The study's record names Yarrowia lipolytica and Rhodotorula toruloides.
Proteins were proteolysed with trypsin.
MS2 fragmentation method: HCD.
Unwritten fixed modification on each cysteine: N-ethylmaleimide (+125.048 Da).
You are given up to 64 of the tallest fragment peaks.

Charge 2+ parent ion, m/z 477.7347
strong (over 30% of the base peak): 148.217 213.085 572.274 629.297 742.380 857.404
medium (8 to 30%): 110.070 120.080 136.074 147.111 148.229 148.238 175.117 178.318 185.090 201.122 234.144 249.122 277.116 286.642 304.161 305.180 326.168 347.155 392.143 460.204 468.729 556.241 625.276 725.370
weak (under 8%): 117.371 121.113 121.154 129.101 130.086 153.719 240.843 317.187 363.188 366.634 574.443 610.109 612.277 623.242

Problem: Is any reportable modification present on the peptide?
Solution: The answer is no.

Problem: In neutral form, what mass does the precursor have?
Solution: 953.455 Da, i.e. (m/z − 1.00728) × 2.

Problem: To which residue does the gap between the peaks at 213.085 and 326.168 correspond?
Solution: The spacing of 113.083 matches leucine or isoleucine (L/I), whose residue mass is 113.084.

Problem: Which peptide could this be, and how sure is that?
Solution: PDLGPNGER
Confidence: confident

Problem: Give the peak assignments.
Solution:
ion	m/z
y1	175.117
a2	185.090
b2	213.085
y5²⁺	286.642
y2	304.161
b3	326.168
precursor-H2O²⁺	468.729
y5	572.274
y6-NH3	612.277
y6	629.297
y7	742.380
y8	857.404

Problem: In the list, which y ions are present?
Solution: y1, y2, y5, y6, y7 and y8.